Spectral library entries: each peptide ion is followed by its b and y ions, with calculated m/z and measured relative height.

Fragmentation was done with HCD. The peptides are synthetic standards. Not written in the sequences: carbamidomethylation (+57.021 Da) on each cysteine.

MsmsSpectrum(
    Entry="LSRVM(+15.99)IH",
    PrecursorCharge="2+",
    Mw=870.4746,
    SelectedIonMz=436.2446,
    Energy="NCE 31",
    peaks=[(156.077,999,"y1"),(201.123,20,"b2"),(269.161,80,"y2"),(302.168,50,"b5++"),(357.224,60,"b3"),(379.703,20,"y6++"),(456.293,30,"b4"),(515.265,20,"y4"),(603.328,190,"b5"),(716.412,140,"b6"),(758.398,40,"y6")]
)

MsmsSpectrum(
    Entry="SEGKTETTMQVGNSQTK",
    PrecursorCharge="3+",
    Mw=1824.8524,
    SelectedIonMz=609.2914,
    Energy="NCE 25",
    peaks=[(147.113,40,"y1"),(217.082,120,"b2"),(248.160,40,"y2"),(367.196,70,"y7++"),(376.219,10,"y3"),(402.198,40,"b4"),(417.696,50,"b8++"),(431.225,90,"y8++"),(463.251,50,"y4"),(483.216,60,"b9++"),(496.745,70,"y9++"),(503.246,10,"b5"),(547.245,290,"b10++"),(577.294,110,"y5"),(596.779,80,"b11++"),(597.793,20,"y11++"),(625.290,20,"b12++"),(632.289,40,"b6"),(634.315,999,"y6"),(733.384,500,"y7"),(805.396,110,"y15++"),(834.384,310,"b8"),(861.442,260,"y8"),(965.424,170,"b9"),(992.483,30,"y9"),(1093.483,180,"b10")]
)

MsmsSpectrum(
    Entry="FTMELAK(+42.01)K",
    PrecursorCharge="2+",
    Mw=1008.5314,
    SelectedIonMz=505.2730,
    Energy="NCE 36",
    peaks=[(147.113,150,"y1"),(249.123,340,"b2"),(317.218,999,"y2"),(388.255,599,"y3"),(501.340,519,"y4"),(509.206,20,"b4"),(630.382,480,"y5"),(761.423,500,"y6"),(862.470,210,"y7")]
)

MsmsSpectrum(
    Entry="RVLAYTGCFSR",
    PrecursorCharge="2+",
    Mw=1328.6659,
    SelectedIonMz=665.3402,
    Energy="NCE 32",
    peaks=[(175.119,989,"y1"),(256.177,140,"b2"),(262.151,50,"y2"),(369.261,120,"b3"),(409.219,110,"y3"),(440.298,240,"b4"),(569.250,50,"y4"),(603.361,300,"b5"),(626.271,250,"y5"),(704.409,220,"b6"),(727.319,310,"y6"),(761.430,330,"b7"),(890.383,430,"y7"),(921.461,589,"b8"),(961.420,599,"y8"),(1068.530,280,"b9"),(1074.504,759,"y9"),(1155.562,300,"b10"),(1173.572,999,"y10")]
)

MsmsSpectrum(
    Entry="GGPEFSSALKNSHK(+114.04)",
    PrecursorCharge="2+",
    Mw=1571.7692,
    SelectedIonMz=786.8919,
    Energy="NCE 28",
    peaks=[(212.103,130,"b3"),(261.156,410,"y1"),(341.146,310,"b4"),(398.215,230,"y2"),(485.247,160,"y3"),(488.214,230,"b5"),(543.289,40,"y9++"),(575.246,70,"b6"),(599.290,300,"y4"),(616.823,300,"y10++"),(656.818,70,"b13++"),(727.385,370,"y5"),(729.870,909,"y12++"),(733.315,90,"b8"),(758.381,250,"y13++"),(840.469,330,"y6"),(846.399,80,"b9"),(911.506,310,"y7"),(974.494,40,"b10"),(998.538,549,"y8"),(1085.570,999,"y9"),(1088.537,80,"b11"),(1175.569,90,"b12"),(1232.638,400,"y10"),(1312.628,270,"b13"),(1361.681,60,"y11")]
)

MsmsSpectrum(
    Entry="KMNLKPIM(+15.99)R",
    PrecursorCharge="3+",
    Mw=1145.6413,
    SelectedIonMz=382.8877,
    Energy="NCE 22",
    peaks=[(175.119,28,"y1"),(266.649,611,"y4++"),(308.186,83,"b5++"),(322.154,56,"y2"),(374.186,28,"b3"),(435.238,83,"y3"),(444.260,305,"y7++"),(487.270,250,"b4"),(509.780,999,"y8++"),(532.291,999,"y4"),(615.365,139,"b5"),(660.386,56,"y5")]
)

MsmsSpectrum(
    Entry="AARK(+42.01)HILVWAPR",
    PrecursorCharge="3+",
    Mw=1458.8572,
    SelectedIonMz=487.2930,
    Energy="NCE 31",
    peaks=[(175.119,70,"y1"),(265.148,20,"y4++"),(272.172,120,"y2"),(299.183,10,"b3"),(303.677,719,"b5++"),(314.682,30,"y5++"),(343.209,180,"y3"),(360.219,819,"b6++"),(416.761,460,"b7++"),(466.295,110,"b8++"),(469.288,50,"b4"),(529.288,989,"y4"),(594.854,40,"b10++"),(606.347,999,"b5"),(628.357,999,"y5"),(659.399,10,"y10++"),(694.917,20,"y11++"),(719.431,180,"b6"),(741.441,889,"y6"),(832.515,70,"b7"),(854.525,100,"y7"),(931.584,30,"b8")]
)

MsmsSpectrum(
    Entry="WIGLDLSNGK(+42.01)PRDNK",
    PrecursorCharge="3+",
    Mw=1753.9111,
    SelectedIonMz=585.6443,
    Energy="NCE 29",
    peaks=[(147.113,20,"y1"),(261.156,110,"y2"),(300.171,90,"b2"),(315.172,10,"y5++"),(357.192,40,"b3"),(485.757,30,"y8++"),(529.273,80,"y9++"),(585.815,190,"y10++"),(629.337,180,"y5"),(643.328,150,"y11++"),(699.870,120,"y12++"),(728.381,999,"y13++"),(784.923,200,"y14++"),(785.419,60,"b7"),(799.442,10,"y6"),(856.464,60,"y7"),(970.506,60,"y8"),(1057.538,120,"y9")]
)

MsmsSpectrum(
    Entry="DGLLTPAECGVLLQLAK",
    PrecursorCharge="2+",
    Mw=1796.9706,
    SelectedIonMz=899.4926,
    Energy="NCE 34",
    peaks=[(147.113,70,"y1"),(173.056,60,"b2"),(218.150,110,"y2"),(286.140,999,"b3"),(331.234,120,"y3"),(399.224,150,"b4"),(459.293,150,"y4"),(500.271,180,"b5"),(572.377,190,"y5"),(649.860,320,"y12++"),(685.461,200,"y6"),(700.384,90,"y13++"),(784.529,30,"y7"),(841.551,120,"y8"),(1001.581,160,"y9"),(1130.624,120,"y10"),(1201.661,90,"y11"),(1298.714,589,"y12"),(1399.761,70,"y13")]
)

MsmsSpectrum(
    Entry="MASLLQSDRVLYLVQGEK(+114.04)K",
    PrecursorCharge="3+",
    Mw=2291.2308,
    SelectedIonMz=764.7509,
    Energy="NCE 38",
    peaks=[(147.113,330,"y1"),(203.085,589,"b2"),(290.117,480,"b3"),(389.251,999,"y2"),(403.201,50,"b4"),(501.755,160,"b9++"),(518.293,180,"y3"),(551.290,80,"b10++"),(575.315,779,"y4"),(703.373,320,"y5"),(723.925,60,"y11++"),(802.442,430,"y6"),(824.954,110,"y13++"),(888.984,220,"y14++"),(915.526,240,"y7"),(945.526,200,"y15++"),(1002.068,70,"y16++"),(1002.504,230,"b9"),(1045.584,140,"y17++"),(1073.570,100,"b18++"),(1078.589,140,"y8"),(1081.102,60,"y18++"),(1101.572,180,"b10"),(1214.656,260,"b11"),(1377.719,160,"b12")]
)

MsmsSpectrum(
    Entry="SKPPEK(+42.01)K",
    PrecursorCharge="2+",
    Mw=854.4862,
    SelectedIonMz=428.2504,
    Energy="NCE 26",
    peaks=[(147.113,20,"y1"),(216.134,250,"b2"),(272.160,10,"y4++"),(317.218,40,"y2"),(320.687,500,"y5++"),(384.734,10,"y6++"),(446.261,10,"y3"),(543.314,120,"y4"),(640.366,999,"y5")]
)

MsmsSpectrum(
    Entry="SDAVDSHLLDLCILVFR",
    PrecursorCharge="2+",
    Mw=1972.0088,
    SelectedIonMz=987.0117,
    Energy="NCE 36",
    peaks=[(175.119,220,"y1"),(203.066,260,"b2"),(274.103,519,"b3"),(322.187,130,"y2"),(373.172,90,"b4"),(421.256,110,"y3"),(488.199,60,"b5"),(534.340,130,"y4"),(575.231,20,"b6"),(647.424,80,"y5"),(699.900,70,"y11++"),(712.290,260,"b7"),(743.416,20,"y12++"),(800.929,20,"y13++"),(807.455,170,"y6"),(825.374,160,"b8"),(885.982,20,"y15++"),(920.539,749,"y7"),(938.458,50,"b9"),(1035.566,539,"y8"),(1053.485,90,"b10"),(1148.650,999,"y9"),(1166.569,20,"b11"),(1261.734,669,"y10"),(1326.599,20,"b12"),(1398.793,140,"y11"),(1485.825,90,"y12"),(1600.852,110,"y13")]
)

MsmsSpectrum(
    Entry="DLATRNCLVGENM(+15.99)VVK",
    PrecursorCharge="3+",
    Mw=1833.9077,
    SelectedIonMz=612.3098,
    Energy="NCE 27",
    peaks=[(147.113,100,"y1"),(229.118,260,"b2"),(246.181,40,"y2"),(300.155,60,"b3"),(345.250,10,"y3"),(396.700,20,"y7++"),(416.193,220,"b7++"),(446.234,80,"y8++"),(472.735,140,"b8++"),(522.269,40,"b9++"),(557.304,20,"b5"),(606.328,80,"y5"),(671.347,30,"b6"),(672.322,10,"b12++"),(717.863,50,"y12++"),(735.371,80,"y6"),(745.840,30,"b13++"),(768.387,280,"y13++"),(792.392,839,"y7"),(803.906,999,"y14++"),(831.378,290,"b7"),(891.460,420,"y8"),(944.462,300,"b8"),(1004.544,30,"y9"),(1043.530,50,"b9")]
)